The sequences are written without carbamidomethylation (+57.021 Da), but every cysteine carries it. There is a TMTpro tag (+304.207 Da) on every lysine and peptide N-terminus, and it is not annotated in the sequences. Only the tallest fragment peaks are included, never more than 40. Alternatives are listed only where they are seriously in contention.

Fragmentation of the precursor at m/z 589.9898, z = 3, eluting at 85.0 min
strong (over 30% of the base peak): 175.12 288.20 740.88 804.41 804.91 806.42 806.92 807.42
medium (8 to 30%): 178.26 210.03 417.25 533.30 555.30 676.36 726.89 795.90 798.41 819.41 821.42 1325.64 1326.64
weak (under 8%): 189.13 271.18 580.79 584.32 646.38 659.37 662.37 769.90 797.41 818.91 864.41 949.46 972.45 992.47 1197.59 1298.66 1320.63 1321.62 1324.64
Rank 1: NNLLQAELEELR and a sodium ion in place of a proton (+21.982 Da), position not fixed by the fragments
P(correct): 0.90
Ions assigned: 175.12 [y1 +R]; 288.20 [y2 +L]; 417.25 [y3 +E]; 659.37 [y5 +LE]; 533.30 [b2 +NN]; 646.38 [b3 +L]; 271.18 [y2-NH3]; 864.41 [y7-NH3]; 992.47 [y8-NH3]; 584.32 [p-NH3+++]

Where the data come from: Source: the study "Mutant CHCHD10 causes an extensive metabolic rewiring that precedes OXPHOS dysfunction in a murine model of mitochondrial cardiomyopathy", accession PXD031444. The sample is from Mus musculus. The protein sample was treated with trypsin for digestion. MS2 spectra: HCD, acquired on Orbitrap Fusion Lumos.